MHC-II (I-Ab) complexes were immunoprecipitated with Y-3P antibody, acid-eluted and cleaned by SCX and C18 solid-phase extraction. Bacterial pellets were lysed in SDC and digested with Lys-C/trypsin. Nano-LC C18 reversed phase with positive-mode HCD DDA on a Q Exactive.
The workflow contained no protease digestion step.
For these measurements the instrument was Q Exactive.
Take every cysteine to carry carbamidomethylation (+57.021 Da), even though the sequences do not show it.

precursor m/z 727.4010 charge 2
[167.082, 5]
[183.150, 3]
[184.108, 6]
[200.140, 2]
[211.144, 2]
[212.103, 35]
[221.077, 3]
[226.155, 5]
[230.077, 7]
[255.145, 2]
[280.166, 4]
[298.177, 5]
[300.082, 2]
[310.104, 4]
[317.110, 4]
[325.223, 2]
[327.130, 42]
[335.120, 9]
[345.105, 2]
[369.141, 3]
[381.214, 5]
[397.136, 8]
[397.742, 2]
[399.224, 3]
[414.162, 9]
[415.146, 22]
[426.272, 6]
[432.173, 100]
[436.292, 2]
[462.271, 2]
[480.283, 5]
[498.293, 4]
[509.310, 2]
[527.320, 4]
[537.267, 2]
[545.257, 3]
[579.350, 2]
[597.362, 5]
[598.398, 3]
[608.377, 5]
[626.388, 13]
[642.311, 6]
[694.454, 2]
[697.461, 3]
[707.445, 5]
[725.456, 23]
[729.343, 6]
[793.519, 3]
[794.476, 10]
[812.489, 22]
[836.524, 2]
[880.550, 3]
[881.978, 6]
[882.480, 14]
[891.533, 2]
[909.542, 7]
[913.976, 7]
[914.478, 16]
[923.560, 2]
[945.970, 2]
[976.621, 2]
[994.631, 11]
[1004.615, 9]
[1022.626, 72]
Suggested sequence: KPTVTVVSPLPNDS
Confidence: almost certain, 99%
Runners-up: none close
PTMs: none; Elemental formula: C64H108N16O22; Intensity explained: 82%; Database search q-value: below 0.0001; Organism: Mus musculus; Measured neutral mass: 1452.787 Da; Stretches of unproven order: K1-P2, T3-V4, D13-S14
Marked peaks:
m/z 183.150: int. PL-CO
m/z 184.108: int. PN-CO
m/z 211.144: int. PL
m/z 212.103: int. PN
m/z 221.077: y2
m/z 226.155: b2
m/z 230.077: int. ND
m/z 280.166: int. PTV-H2O
m/z 298.177: int. PTV
m/z 317.110: y3-H2O
m/z 327.130: int. PND
m/z 335.120: y3
m/z 397.742: b8-H2O²⁺
m/z 399.224: int. PTVT
m/z 414.162: y4-H2O
m/z 415.146: y4-NH3
m/z 426.272: b4
m/z 432.173: y4
m/z 498.293: int. PTVTV
m/z 509.310: b5-H2O
m/z 527.320: b5
m/z 537.267: int. PLPND
m/z 545.257: y5
m/z 597.362: int. PTVTVV
m/z 608.377: b6-H2O
m/z 626.388: b6
m/z 642.311: y6
m/z 697.461: a7
m/z 707.445: b7-H2O
m/z 725.456: b7
m/z 729.343: y7
m/z 794.476: b8-H2O
m/z 812.489: b8
m/z 891.533: b9-H2O
m/z 909.542: b9
m/z 994.631: a10
m/z 1004.615: b10-H2O
m/z 1022.626: b10